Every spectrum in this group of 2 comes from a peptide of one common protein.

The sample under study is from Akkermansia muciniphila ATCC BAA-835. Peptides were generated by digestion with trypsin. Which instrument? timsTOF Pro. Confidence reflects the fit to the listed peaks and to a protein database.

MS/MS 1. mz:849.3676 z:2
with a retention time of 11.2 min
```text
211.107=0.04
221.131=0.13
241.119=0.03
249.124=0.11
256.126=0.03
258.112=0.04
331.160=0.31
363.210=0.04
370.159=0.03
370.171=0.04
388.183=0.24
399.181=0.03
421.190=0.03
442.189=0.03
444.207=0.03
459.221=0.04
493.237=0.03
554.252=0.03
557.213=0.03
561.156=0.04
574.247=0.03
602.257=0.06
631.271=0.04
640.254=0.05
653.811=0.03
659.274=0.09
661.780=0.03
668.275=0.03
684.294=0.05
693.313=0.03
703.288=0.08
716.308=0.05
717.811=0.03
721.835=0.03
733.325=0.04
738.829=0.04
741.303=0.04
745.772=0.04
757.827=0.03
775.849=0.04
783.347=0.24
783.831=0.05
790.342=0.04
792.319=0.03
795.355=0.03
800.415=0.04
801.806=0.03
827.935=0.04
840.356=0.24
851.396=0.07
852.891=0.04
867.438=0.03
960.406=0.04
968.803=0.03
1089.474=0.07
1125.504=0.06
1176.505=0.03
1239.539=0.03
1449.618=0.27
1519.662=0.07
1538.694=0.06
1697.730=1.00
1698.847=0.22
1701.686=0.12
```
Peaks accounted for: a2 at 221.131, b2 at 249.124, y3 at 331.160, y4-H2O at 370.171, y4 at 388.183, internal FIC[+57.0215] at 421.190, y5-NH3 at 442.189, y5 at 459.221, y6 at 574.247, b12 2+ at 684.294, y7 at 703.288, y13-H2O 2+ at 716.308, b14 2+ at 783.347, y14-NH3 2+ at 790.342, y10 at 1089.474, y11 at 1176.505, y13 at 1449.618, p at 1697.730
Possible identities:
#1 TFIC[+57.0215]SEKEEDAGPTN (near certain)

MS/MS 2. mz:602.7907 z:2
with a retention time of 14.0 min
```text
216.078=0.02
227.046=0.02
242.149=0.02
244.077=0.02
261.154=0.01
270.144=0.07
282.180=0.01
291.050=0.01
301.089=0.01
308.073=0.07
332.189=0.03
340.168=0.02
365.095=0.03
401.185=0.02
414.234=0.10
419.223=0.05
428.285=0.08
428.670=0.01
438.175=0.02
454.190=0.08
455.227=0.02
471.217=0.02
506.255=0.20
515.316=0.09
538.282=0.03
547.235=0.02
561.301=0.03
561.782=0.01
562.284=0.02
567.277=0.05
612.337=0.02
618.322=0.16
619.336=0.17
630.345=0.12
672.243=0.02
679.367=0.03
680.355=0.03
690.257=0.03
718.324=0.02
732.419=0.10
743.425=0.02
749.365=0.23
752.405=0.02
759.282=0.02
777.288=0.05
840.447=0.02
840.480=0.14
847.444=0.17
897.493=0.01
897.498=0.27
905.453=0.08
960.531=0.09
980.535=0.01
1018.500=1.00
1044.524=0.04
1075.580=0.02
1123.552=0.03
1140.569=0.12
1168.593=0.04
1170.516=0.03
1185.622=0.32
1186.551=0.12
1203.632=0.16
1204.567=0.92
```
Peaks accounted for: b2 at 308.073, b3 at 365.095, y4 at 428.285, y5 at 515.316, y6-H2O at 612.337, y6 at 630.345, b6-H2O at 672.243, b6 at 690.257, y7 at 743.425, b7-H2O at 759.282, b7 at 777.288, y8 at 840.480, y9 at 897.498, y10-CH4SO at 980.535, y10 at 1044.524, p at 1204.567
Possible identities:
#1 C[+57.0215]M[+15.9949]GPLDSPLAK (very likely)

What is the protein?
Phosphoenolpyruvate carboxykinase [GTP] (pckG, B2URF0).

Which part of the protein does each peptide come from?
TFICSEKEEDAGPTN (75-89), CMGPLDSPLAK (120-130).

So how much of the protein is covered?
Coverage: 26 of 608 residues, 4%.